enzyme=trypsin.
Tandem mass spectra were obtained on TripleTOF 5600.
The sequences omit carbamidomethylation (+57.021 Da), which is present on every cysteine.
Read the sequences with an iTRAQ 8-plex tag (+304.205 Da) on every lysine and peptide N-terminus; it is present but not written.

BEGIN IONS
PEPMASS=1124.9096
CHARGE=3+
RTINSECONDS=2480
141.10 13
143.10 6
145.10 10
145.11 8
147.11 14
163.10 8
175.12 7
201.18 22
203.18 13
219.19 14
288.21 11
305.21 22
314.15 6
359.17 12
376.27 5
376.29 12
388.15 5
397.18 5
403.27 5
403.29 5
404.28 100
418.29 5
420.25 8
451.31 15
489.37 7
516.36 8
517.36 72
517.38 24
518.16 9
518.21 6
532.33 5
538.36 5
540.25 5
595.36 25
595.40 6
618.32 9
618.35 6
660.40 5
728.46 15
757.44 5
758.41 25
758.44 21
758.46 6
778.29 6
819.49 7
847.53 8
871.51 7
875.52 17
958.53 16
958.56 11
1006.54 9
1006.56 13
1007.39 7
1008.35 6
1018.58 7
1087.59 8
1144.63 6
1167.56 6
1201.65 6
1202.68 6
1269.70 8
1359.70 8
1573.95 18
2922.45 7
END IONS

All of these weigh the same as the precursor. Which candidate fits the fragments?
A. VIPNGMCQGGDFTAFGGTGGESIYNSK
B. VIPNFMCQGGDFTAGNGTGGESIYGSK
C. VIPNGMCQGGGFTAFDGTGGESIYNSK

The answer is B.

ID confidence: 99%
Fragment annotation: whole tag at 305.21 | a1 at 376.29 | b1 at 404.28 | y1 at 451.31 | a2 at 489.37 | b2 at 517.36 | y2 at 538.36 | y3 at 595.36 | b4 at 728.46 | y4 at 758.44 | a5 at 847.53 | y5 at 871.51 | b5 at 875.52 | y6 at 958.56 | b6 at 1006.56 | y7 at 1087.59 | y8 at 1144.63 | y9 at 1201.65 | y11 at 1359.70